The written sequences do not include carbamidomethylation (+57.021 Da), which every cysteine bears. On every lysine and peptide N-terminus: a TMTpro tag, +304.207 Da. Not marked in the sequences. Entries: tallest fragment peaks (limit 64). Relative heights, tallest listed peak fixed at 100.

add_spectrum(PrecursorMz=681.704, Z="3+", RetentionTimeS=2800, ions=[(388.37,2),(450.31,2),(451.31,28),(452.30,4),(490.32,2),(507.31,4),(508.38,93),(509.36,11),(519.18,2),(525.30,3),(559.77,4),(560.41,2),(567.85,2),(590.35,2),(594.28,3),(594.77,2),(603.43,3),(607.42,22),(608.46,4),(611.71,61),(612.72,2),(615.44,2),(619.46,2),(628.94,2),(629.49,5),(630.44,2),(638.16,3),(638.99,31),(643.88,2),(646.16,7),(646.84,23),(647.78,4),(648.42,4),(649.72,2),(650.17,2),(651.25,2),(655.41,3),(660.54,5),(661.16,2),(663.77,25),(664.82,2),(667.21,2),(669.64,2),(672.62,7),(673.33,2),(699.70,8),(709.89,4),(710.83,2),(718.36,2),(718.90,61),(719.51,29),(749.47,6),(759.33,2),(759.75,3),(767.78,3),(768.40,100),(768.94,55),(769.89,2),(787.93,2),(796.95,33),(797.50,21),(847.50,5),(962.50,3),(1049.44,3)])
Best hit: AASNAGADSSSAAAVGK
Probability correct: 99%
Molecular formula: C72[13C]14H145N21[15N]4O31
Monoisotopic mass: 2042.0889 Da
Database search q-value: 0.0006
From protein: Putative secreted protein (KY5_2805, A0A291Q8M6)
Protein's organism: Streptomyces formicae
Ions assigned:
ion	m/z
y1	451.31
y2	508.38
y3	607.42
y5	749.47
b4	648.42
b5	719.51
b7	847.50
b8	962.50
b9²⁺	525.30
b14²⁺	718.90
b15²⁺	768.40
b16²⁺	796.95
y2-H2O	490.32
y4-H2O	660.54
b10-H2O²⁺	559.77
b12-H2O²⁺	638.99
b14-H2O²⁺	709.89
y1 M+1	452.30
y2 M+1	509.36
y3 M+1	608.46

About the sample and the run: The sample derives from Streptomyces formicae. Protein digestion was performed with trypsin. Tandem mass spectra were obtained on Orbitrap Eclipse by means of CID fragmentation. Expect fragment mass errors of up to 0.5 m/z.